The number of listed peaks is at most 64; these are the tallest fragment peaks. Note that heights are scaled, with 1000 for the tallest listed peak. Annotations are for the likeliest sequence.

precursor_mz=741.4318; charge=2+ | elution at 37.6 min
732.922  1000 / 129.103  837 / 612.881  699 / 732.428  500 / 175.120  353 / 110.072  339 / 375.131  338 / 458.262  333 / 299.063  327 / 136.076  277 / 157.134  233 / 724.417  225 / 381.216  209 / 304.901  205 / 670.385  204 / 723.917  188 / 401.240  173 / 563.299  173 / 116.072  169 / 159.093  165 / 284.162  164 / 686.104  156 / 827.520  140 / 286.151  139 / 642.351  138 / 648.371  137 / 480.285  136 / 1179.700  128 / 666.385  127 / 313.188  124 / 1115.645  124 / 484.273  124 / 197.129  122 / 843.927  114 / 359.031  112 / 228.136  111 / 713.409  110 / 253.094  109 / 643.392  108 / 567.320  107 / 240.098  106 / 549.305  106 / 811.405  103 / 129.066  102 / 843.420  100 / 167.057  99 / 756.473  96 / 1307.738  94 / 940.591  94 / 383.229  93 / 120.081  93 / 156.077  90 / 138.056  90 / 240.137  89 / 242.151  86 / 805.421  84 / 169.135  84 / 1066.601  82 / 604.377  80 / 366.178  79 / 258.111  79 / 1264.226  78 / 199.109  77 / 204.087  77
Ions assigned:
y1 +R: 175.12
y5: 643.39
y6 +L: 756.47
y7 +A: 827.52
y8 +L: 940.59
y10++ +QR: 612.88
b2 +QE: 258.11
b8++: 484.27
b9 +V: 1066.60
b10 +I: 1179.70
b11 +Q: 1307.74
y2-NH3: 286.15
y10-NH3++: 604.38
b2-H2O: 240.10
precursor-H2O++: 732.43
precursor-NH3++: 732.92
int. ALQ: 313.19
Top hit: QEQRLALQVIQR (confidence 0.99)
Mods: none
Molecular formula: C63H112N22O19
Precursor error: +1.1 ppm
Backbone bonds with an ion: 9 of 11
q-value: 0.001
Precursor neutral mass: 1480.849 Da

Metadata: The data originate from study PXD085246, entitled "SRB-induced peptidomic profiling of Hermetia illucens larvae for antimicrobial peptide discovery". This one is from Hermetia illucens. Whole larvae collected 24 h after injection were ground in liquid nitrogen and lysed in 8 M urea with protease inhibitor, sonicated and centrifuged; peptides were collected by ultrafiltration and analysed by EASY-nLC 1200 nanoLC-MS/MS on a Q Exactive HF-X. Conditions of this sample: material: whole larvae; time: fifth-instar larvae, 24 h after challenge; treatment: untreated control; extract: 8 M urea lysate, ultrafiltration filtrate (peptides). Take into account that no protease digestion was applied to these peptides. Fragmentation was carried out by HCD, with Q Exactive HF-X as the instrument.